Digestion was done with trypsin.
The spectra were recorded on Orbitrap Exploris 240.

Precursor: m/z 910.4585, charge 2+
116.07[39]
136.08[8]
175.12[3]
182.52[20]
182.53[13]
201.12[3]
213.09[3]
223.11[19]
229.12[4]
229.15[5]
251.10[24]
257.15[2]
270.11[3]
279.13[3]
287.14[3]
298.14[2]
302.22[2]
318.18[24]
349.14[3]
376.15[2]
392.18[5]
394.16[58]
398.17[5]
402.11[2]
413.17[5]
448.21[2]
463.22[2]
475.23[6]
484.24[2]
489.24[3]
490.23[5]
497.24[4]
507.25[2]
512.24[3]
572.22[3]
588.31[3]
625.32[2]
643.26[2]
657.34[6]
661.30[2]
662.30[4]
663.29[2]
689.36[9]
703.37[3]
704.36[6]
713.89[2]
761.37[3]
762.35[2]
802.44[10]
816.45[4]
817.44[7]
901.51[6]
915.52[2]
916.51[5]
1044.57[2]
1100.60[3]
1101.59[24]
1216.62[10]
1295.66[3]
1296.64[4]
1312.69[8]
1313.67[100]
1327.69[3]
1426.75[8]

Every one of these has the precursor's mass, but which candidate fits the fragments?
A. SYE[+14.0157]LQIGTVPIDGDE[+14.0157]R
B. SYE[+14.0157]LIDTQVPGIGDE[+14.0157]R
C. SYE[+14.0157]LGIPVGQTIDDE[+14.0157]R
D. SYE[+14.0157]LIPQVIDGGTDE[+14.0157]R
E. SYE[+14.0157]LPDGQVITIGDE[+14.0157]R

Pick E, SYE[+14.0157]LPDGQVITIGDE[+14.0157]R.

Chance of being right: 0.90
Interpreted peaks:
175.12	y1 +R
318.18	y2 +E[+14.0157]
490.23	y4 +GD
704.36	y6 +TI
817.44	y7 +I
916.51	y8 +V
1044.57	y9 +Q
1101.59	y10 +G
1216.62	y11 +D
1313.67	y12 +P
657.34	y12++
1426.75	y13 +L
713.89	y13++
251.10	b2 +SY
394.16	b3 +E[+14.0157]
507.25	b4 +L
1295.66	y12-H2O
1296.64	y12-NH3
376.15	b3-H2O
489.24	b4-H2O
1312.69	b12-H2O
223.11	a2
213.09	internal PD
229.15	internal E[+14.0157]L-CO
257.15	internal E[+14.0157]L
270.11	internal PDG
398.17	internal PDGQ
497.24	internal PDGQV
136.08	Y immonium